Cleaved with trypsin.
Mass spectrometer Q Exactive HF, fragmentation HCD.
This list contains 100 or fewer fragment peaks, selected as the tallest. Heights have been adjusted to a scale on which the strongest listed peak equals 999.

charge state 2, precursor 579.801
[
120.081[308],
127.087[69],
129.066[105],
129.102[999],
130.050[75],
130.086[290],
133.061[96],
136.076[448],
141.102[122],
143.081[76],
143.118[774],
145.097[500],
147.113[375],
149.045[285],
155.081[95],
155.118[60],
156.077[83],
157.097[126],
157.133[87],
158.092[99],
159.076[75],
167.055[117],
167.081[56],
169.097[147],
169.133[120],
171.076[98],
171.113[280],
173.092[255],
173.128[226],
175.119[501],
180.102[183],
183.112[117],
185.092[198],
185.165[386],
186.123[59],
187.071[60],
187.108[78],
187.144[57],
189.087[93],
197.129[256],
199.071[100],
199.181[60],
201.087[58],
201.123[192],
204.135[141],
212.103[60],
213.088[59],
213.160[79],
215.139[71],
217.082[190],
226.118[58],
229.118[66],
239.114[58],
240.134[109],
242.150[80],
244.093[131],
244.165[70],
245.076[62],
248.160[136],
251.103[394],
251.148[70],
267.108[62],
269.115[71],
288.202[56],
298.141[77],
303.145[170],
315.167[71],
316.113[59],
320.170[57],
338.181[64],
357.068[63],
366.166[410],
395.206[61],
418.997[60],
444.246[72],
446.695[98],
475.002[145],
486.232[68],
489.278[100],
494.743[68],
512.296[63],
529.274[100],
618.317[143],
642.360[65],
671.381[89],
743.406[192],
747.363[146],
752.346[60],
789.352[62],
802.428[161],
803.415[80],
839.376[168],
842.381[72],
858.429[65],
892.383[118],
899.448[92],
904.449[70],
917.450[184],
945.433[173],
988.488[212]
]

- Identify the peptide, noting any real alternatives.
  GLADMARPAEK - 99%

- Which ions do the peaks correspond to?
  147.113 y_1
444.246 y_4
671.381 y_6
802.428 y_7
917.450 y_8
988.488 y_9
494.743 y_9^2
171.113 b_2
242.150 b_3
129.102 y_1-18
130.086 y_1-17
899.448 y_8-18
486.232 y_9-17^2
143.118 a_2